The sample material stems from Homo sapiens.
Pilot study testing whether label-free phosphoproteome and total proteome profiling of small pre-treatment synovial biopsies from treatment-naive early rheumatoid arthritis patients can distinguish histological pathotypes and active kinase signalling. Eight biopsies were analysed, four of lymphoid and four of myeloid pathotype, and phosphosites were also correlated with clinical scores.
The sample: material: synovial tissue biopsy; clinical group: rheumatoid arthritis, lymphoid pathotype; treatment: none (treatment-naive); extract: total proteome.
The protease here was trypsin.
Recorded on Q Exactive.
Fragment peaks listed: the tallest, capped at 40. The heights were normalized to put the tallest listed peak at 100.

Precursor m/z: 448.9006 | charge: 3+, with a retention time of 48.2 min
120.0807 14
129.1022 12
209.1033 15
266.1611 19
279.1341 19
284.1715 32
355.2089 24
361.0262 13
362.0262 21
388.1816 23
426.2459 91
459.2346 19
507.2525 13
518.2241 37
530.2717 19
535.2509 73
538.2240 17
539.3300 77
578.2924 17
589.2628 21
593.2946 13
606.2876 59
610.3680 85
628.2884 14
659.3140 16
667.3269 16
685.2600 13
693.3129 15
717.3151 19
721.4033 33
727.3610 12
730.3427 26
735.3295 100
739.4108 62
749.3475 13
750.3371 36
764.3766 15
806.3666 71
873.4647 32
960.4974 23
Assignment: K[Carboxymethyl]SNFAEALAAHK
Estimated confidence: likely, 70%
Could also be: nothing close
Observed mass: 1343.680 Da
Explained peaks: imm. F 120.08, y1-H2O 129.10, internal-AH 209.10, y2-H2O 266.16, y2 284.17, y3 355.21, b3 388.18, y4 426.25, a4 507.25, b4-NH3 518.22, b4 535.25, y5 539.33, a5 578.29, b5-NH3 589.26, b5 606.29, y6 610.37, b6-H2O 717.32, y7-H2O 721.40, b6 735.33, y7 739.41, b7 806.37